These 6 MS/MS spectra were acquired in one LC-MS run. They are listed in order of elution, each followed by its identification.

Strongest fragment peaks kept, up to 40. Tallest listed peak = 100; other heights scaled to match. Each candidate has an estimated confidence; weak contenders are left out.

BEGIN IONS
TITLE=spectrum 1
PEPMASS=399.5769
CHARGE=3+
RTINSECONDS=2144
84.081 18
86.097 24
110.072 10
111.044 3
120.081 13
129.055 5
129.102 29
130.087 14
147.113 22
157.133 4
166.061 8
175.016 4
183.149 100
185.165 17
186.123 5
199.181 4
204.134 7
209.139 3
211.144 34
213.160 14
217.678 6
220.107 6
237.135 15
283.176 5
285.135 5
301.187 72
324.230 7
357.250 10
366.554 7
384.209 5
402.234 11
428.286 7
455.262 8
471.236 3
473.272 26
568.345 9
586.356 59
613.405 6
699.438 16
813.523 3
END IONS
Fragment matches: 147.11 y1 +K, 357.25 y3 +PL, 428.29 y4 +A, 613.41 y6 +GK, 813.52 y8 +SI, 366.55 y10+++ +HF, 237.14 b2 +VH, 471.24 b4 +FS, 129.10 y1-H2O, 130.09 y1-NH3, 209.14 a2, 84.08 imm K-NH3, 86.10 imm L/I, 110.07 imm H, 120.08 imm F
Possible identities:
1. VHFSIGKAPLK	99%
Monoisotopic mass: 1195.7077 Da | Error: +1.0 ppm | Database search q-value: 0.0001 | Neutral mass: 1195.709 Da | Residues whose order the peaks leave open: G6-K7, P9-L10

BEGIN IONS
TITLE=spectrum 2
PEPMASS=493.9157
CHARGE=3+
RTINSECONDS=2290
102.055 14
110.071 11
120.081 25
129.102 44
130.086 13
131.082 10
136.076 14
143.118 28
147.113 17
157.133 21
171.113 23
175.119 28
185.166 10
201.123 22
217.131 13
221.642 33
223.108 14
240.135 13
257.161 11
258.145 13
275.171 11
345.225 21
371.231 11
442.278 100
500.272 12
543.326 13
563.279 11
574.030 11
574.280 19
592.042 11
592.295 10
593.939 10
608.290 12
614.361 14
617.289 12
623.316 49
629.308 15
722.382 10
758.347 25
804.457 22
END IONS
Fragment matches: 147.11 y1 +K, 275.17 y2 +Q, 623.32 y5 +SNF, 722.38 y6 +V, 258.15 b2 +KE, 371.23 b3 +L, 500.27 b4 +E, 629.31 b5 +E, 129.10 y1-H2O, 130.09 y1-NH3, 257.16 y2-H2O, 240.14 b2-H2O, 102.06 imm E, 120.08 imm F
Possible identities:
1. KELEEEVSNFQK	99%
Monoisotopic mass: 1478.7253 Da | Error: -0.0 ppm | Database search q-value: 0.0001 | Neutral mass: 1478.725 Da | Residues whose order the peaks leave open: K1-E2, S8-F10

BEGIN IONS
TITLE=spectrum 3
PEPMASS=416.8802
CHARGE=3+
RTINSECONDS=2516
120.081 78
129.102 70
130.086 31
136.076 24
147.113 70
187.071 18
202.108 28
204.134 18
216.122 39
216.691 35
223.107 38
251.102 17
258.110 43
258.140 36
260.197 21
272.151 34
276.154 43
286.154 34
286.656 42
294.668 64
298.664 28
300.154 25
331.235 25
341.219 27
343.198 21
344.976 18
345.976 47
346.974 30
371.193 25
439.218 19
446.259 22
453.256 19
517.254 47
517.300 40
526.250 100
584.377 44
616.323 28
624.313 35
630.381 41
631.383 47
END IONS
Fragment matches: 147.11 y1 +K, 276.15 y2 +E, 439.22 y3 +Y, 526.25 y4 +S, 517.25 y9++, 624.31 b6, 129.10 y1-H2O, 130.09 y1-NH3, 120.08 imm F, 136.08 imm Y
Possible identities:
1. SKGFGFVSYEK	99%
Monoisotopic mass: 1247.6186 Da | Error: +0.1 ppm | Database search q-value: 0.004 | Neutral mass: 1247.619 Da | Residues whose order the peaks leave open: S1-K2, G3-F6
Another precursor seems to contribute: VRM(+15.99)NVLADALK, charge 3, m/z 415.90; its peaks: 260.20 y2, 331.24 y3, 446.26 y4, 517.30 y5, 616.32 b5, 630.38 y6

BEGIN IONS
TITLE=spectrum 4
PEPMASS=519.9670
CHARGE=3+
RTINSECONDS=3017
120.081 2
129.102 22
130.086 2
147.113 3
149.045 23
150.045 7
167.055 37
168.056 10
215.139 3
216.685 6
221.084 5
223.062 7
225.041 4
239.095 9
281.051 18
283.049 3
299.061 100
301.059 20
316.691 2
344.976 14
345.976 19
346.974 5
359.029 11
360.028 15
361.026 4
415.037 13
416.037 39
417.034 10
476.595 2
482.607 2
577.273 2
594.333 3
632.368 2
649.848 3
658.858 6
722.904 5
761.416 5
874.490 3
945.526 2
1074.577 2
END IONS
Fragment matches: 147.11 y1 +K, 632.37 y5, 316.69 y5++, 761.42 y6 +E, 874.49 y7 +I, 945.53 y8 +A, 1074.58 y9 +E, 594.33 y10++ +L, 658.86 y11++ +E, 722.90 y12++ +K, 129.10 y1-H2O, 130.09 y1-NH3, 649.85 y11-H2O++
Possible identities:
1. IKELEAIESRLEK	90%
Monoisotopic mass: 1556.8774 Da | Error: +1.2 ppm | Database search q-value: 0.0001 | Neutral mass: 1556.879 Da | Residues whose order the peaks leave open: S9-E12

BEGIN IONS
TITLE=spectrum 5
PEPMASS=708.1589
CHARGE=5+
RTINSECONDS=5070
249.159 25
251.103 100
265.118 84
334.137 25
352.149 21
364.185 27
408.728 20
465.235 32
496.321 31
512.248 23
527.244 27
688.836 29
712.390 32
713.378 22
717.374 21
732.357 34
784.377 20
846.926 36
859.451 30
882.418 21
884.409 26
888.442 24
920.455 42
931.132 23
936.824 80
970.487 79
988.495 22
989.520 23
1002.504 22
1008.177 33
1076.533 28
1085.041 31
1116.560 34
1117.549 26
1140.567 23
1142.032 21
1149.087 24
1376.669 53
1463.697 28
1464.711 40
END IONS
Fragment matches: 496.32 y4, 712.39 y6 +TD, 859.45 y7 +F, 988.50 y8 +E, 1116.56 y9 +Q, 1376.67 y11 +PY, 688.84 y11++, 1463.70 y12 +S, 732.36 y12++, 846.93 y14++ +TK, 920.46 y15++ +F, 1085.04 y18++ +ETV, 1149.09 y19++ +K, 936.82 y23+++, 970.49 y24+++ +T, 1008.18 y25+++ +L, 265.12 b2 +TY, 352.15 b3 +S, 1076.53 y18-NH3++, 1140.57 y19-NH3++, 334.14 b3-H2O, 251.10 int(YS), 364.19 int(SYL), 512.25 int(PDLW), 527.24 int(YSYL), 1464.71 y12 iso1
Possible identities:
1. TYSYLTPDLWKETVFTKSPYQEFTDHLVK	99%
Monoisotopic mass: 3535.7551 Da | Error: +0.8 ppm | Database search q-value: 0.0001 | Neutral mass: 3535.758 Da | Residues whose order the peaks leave open: T1-Y2, P7-W10, E12-V14, T16-K17, P19-Y20, T24-D25, H26-K29

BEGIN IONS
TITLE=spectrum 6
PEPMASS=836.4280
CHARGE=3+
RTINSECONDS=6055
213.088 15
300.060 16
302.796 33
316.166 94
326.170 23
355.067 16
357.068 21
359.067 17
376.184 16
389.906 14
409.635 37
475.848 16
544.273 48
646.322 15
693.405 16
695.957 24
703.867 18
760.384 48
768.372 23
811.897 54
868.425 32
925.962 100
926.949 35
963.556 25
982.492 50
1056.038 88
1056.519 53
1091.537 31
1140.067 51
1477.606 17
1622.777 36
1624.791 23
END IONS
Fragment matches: 963.56 y8, 703.87 y12++, 768.37 y13++ +E, 1622.78 y14 +S, 811.90 y14++, 868.43 y15++ +I, 925.96 y16++ +D, 982.49 y17++ +I, 1056.04 y18++ +F, 1091.54 y19++ +A, 1140.07 y20++ +P, 760.38 y20+++, 326.17 b3 +(+42.01)-SVP, 544.27 b5 +AF, 316.17 int(PAF), 376.18 int(FID)
Possible identities:
1. (+42.01)-SVPAFIDISEEDQAAELRAYLK	90%
Monoisotopic mass: 2506.2591 Da | Error: +1.2 ppm | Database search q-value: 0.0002 | Neutral mass: 2506.262 Da | Residues whose order the peaks leave open: S1-V2, E11-A14, A15-K22

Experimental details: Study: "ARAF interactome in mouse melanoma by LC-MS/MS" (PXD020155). The biological source of the sample is Mus musculus. NP40 lysis; anti-ARAF immunoprecipitation with protein-A magnetic beads; on-bead trypsin/LysC digestion; C18 StageTip desalting; nanoLC on a 50 cm C18 column; Q Exactive HF-X, data-dependent top-20 HCD, label-free. Conditions of this sample: strain: NRAS-mutated mouse melanoma cells; material: cultured melanoma cells; medium: HAM F-12 with 10% fetal bovine serum; extract: anti-ARAF immunoprecipitation, on-bead tryptic digest. The protease used was trypsin. The measurements used Q Exactive HF-X as the mass spectrometer and HCD for fragmentation.